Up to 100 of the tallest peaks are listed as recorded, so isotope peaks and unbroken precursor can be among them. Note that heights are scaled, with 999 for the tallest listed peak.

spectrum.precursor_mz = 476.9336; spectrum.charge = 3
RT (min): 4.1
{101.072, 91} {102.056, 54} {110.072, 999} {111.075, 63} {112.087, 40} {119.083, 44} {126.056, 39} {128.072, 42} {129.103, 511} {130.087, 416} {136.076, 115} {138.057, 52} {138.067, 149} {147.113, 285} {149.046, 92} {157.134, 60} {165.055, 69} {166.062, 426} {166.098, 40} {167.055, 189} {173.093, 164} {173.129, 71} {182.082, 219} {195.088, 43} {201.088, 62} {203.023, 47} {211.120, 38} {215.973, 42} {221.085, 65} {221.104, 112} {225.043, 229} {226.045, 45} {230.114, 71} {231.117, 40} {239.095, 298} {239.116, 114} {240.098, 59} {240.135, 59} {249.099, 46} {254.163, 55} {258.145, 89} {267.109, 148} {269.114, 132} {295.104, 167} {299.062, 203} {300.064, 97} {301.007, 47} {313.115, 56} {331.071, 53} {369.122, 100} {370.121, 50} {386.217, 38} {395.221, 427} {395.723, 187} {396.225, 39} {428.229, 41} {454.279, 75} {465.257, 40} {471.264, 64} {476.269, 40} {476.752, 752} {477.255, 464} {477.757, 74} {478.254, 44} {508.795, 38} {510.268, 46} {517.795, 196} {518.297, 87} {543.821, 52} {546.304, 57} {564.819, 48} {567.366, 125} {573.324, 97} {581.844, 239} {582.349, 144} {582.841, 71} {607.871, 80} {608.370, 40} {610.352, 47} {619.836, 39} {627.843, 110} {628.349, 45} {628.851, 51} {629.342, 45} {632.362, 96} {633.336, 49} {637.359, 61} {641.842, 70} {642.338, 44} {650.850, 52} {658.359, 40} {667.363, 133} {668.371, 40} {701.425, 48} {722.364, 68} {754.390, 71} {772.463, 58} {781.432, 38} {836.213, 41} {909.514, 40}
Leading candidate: (+27.99)-HTPRHAARVVEK
Match confidence: likely
Neutral mass: 1427.779 Da
Fragment matches: imm. E (102.056), imm. H (110.072), imm. H M+1 (111.075), imm. R-NH3 (112.087), y1-H2O+ (129.103), y1-NH3+ (130.087), a1+ (138.067), y1+ (147.113), b1+ (166.062), a2+ (239.116), b2-H2O+ (249.099), y2-H2O+ (258.145), b2+ (267.109), precursor-NH3+++ (471.264), y10-NH3++ (573.324), y10++ (581.844), y10++ M+1 (582.349), y11++ (632.362), b11-NH3++ (633.336), b11++ (641.842), b11++ M+1 (642.338), y6+ (701.425), y7+ (772.463), y8+ (909.514)

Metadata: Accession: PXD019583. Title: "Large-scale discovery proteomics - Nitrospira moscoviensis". The sample comes from Nitrospira moscoviensis. The sample: strain: M-1; genome: NZ_CP011801.1; material: cells; medium: NOB mineral salts medium with nitrite; setting: membrane bioreactor, steady state; extract: membrane protein fraction (DDM solubilised). Digest: trypsin. Mass spectrometer used: Q Exactive.